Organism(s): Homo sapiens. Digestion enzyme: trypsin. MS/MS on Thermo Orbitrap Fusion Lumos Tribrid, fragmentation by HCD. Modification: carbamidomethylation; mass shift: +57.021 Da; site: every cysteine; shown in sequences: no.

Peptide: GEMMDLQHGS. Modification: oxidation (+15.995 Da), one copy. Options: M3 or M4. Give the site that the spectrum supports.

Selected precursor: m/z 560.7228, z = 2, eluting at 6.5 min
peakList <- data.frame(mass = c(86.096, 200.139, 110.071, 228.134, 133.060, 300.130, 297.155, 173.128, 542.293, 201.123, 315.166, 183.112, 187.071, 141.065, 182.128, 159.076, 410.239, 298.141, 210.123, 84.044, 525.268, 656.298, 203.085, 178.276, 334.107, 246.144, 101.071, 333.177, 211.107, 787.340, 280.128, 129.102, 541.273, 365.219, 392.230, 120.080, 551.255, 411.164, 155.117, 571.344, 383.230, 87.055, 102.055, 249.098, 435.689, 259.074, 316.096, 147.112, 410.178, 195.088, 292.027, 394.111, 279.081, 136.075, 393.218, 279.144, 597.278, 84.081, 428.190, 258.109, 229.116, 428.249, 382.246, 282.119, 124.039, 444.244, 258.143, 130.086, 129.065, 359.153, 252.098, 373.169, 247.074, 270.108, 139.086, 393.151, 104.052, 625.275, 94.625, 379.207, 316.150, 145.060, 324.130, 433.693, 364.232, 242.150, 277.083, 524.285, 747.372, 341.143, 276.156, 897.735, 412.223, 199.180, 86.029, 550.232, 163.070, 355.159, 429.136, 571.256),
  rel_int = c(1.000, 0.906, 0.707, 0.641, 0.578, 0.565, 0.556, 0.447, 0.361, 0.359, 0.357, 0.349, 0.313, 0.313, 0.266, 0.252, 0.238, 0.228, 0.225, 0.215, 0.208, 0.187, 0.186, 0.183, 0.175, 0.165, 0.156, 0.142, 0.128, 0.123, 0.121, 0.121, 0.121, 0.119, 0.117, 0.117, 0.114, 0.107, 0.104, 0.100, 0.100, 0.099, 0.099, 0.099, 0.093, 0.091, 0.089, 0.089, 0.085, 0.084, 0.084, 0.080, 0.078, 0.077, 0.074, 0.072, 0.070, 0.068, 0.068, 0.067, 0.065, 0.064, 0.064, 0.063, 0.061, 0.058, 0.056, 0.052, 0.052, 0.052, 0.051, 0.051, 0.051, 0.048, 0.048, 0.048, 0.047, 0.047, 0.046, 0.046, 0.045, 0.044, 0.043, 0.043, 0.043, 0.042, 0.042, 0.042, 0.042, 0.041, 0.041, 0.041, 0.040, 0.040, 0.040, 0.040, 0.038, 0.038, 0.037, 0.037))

The assignment to M3 agrees with b(3) at 334.107 and y(7) at 787.340, while the assignment to M4 does not. The answer is M3, corresponding to GEM(ox)MDLQHGS.

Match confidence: secure, 99%
Fragment assignments:
84.044	E-18 immonium
86.096	L/I immonium
101.071	Q immonium
102.055	E immonium
104.052	M immonium
110.071	H immonium
145.060	y(2)-18
159.076	a(2)
163.070	y(2)
187.071	b(2)
270.108	b(3)-64
282.119	y(3)-18
300.130	y(3)
316.096	b(3)-18
334.107	b(3)
379.207	LQH internal
394.111	M(ox)MD internal
410.178	y(4)-18
411.164	y(4)-17
428.190	y(4)
541.273	y(5)
656.298	y(6)
787.340	y(7)